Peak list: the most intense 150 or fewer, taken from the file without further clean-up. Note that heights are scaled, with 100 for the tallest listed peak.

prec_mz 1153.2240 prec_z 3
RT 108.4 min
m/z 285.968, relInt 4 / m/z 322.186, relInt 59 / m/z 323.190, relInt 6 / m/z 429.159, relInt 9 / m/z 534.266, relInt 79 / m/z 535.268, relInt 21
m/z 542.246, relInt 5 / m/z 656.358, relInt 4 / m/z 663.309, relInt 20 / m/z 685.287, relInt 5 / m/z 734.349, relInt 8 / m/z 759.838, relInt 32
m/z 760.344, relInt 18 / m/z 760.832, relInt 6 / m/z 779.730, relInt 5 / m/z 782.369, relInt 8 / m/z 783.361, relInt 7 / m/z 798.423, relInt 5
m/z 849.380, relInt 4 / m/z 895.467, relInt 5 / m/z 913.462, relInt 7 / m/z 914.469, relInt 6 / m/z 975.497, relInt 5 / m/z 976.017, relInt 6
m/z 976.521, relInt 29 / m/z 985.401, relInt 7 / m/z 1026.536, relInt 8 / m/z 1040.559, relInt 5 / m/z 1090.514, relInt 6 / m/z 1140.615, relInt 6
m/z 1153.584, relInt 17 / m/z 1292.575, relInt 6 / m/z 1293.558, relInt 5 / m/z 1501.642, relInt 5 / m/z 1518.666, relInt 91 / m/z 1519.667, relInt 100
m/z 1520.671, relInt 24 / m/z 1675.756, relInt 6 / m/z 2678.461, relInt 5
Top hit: EVAAEGGSVLLLSGGDINTGVPESDLQDAEPDFR (probable, 90%)
Mass error: -0.9 ppm; Bonds covered: 9 of 33; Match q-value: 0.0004; Protein match: Protein UshA (ushA, P07024); Position in protein: 69-102; Protein's organism: Escherichia coli; Observed mass: 3456.650 Da; Residues whose order the peaks leave open: E1-L10, L11-V21, P22-E23, S24-D25, L26-Q27, P31-D32, F33-R34
Labelled peaks: y2 +FR at 322.186 | y4 +PD at 534.266 | y5 +E at 663.309 | y6 +A at 734.349 | y7 +D at 849.380 | y9 +LQ at 1090.514 | y11 +SD at 1292.575 | y13 +PE at 1518.666 | y13++ at 759.838 | b10 at 913.462 | y13-NH3 at 1501.642 | b9-H2O at 782.369 | internal-PESD at 429.159 | internal-PESDL at 542.246 | y2 M+1 at 323.190 | y4 M+1 at 535.268 | y13++ M+1 at 760.344 | b10 M+1 at 914.469 | y13 M+1 at 1519.667 | y13 M+2 at 1520.671

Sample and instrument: The origin of the sample is Escherichia coli. Benchmark for protein-based stable isotope probing (Protein-SIP) algorithms. Escherichia coli was grown to near-complete labeling on M9 glucose in which 1% or 10% of the glucose was single-carbon (13C2) or fully labeled (13C1-6) 13C glucose, in triplicate cultures. Labeled cells were then mixed with unlabeled cells at fixed ratios (50% to 99% unlabeled) to test quantification of partial labeling. The sample: strain: K-12; material: cell pellet; medium: M9 minimal medium with glucose. Digestion: trypsin. Acquisition details: instrument Q Exactive Plus, fragmentation HCD.